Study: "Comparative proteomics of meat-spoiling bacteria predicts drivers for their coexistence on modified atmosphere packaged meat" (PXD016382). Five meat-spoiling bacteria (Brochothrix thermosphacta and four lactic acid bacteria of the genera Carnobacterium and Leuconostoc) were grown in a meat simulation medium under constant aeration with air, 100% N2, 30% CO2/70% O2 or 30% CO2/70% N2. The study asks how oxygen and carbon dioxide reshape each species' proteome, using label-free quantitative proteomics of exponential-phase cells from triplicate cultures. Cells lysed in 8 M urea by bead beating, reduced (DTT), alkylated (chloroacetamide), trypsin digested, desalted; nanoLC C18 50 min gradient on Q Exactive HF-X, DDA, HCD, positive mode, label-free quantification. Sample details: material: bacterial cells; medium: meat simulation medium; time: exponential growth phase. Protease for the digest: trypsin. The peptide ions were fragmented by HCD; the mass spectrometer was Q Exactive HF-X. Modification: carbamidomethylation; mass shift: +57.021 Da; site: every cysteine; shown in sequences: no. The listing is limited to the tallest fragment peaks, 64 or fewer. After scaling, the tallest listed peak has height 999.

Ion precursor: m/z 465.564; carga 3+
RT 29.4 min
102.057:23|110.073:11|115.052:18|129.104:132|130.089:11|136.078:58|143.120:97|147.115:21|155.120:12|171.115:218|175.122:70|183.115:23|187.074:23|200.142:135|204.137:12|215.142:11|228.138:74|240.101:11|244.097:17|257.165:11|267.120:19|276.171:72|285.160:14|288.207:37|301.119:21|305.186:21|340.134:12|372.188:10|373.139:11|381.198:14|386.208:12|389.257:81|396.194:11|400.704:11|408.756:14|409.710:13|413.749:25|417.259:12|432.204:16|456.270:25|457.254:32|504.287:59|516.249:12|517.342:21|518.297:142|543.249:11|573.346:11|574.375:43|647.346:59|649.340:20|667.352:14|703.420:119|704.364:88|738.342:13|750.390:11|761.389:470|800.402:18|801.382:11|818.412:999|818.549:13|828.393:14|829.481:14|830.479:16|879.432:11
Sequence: AKGSGDET(-h2o)YSELR [very low, 35%]
Observed mass: 1393.670 Da
Peak labels: {"b2": 200.142, "y1": 175.122, "y4": 504.287, "Y immonium": 136.078, "y2": 288.207, "E immonium": 102.057, "b2-NH3": 183.115, "y5-H2O": 649.340, "y5": 667.352, "b6": 516.249, "y7": 879.432, "y6": 750.390, "b3": 257.165}